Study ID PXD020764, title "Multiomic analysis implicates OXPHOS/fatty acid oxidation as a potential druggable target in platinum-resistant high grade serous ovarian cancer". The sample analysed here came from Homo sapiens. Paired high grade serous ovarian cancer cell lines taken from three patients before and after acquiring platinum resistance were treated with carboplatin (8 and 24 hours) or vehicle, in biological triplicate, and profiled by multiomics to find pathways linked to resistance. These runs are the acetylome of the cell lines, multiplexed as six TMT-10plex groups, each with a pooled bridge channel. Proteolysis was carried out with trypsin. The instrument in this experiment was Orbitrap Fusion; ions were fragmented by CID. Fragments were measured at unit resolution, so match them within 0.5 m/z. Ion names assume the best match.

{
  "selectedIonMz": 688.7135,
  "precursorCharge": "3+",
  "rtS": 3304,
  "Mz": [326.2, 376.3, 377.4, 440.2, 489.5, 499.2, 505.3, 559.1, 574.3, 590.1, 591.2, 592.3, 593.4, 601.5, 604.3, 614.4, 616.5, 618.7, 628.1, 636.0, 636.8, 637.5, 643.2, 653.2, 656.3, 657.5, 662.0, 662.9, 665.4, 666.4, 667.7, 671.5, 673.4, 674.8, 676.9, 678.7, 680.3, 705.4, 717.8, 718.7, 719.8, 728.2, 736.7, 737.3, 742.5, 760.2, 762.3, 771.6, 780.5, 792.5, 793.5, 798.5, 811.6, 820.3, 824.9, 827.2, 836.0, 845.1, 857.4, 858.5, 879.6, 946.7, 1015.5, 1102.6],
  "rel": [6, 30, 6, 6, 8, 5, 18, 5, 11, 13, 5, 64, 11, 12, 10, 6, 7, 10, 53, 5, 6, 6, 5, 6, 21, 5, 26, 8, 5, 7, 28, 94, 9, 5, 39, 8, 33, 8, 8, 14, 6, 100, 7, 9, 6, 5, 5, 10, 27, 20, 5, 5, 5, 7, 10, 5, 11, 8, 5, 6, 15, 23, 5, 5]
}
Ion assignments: 376.3 y1, 505.3 y2, 592.3 y3, 705.4 y4, 792.5 y5, 604.3 y9++, 662.0 y10++, 614.4 b4, 742.5 b6, 857.4 b7, 1015.5 b9, 1102.6 b10, 636.8 b11++, 680.3 b12++, 737.3 b13++, 780.5 b14++, 845.1 b15++, 574.3 y3-H2O, 499.2 b9-H2O++, 628.1 b11-H2O++, 771.6 b14-H2O++, 836.0 b15-H2O++, 671.5 b5 or b12-H2O++, 377.4 y1 isotope, 593.4 y3 isotope, 793.5 y5 isotope
Top hit: (tmt)-GVEVGADTGSK(ac)SISEK(tmt) (prob. 99%)
Modifications: a TMT 6/10/11-plex tag on the N-terminus, acetylation on K11 and a TMT 6/10/11-plex tag on K16
Calculated monoisotopic mass: 2063.1152 Da
Error: +1.7 ppm
Intensity explained: 52%
Backbone bonds with an ion: 10 of 15
From protein: Chromodomain-helicase-DNA-binding protein 7 (CHD7, Q9P2D1)
Organism: Homo sapiens
Precursor neutral mass: 2063.119 Da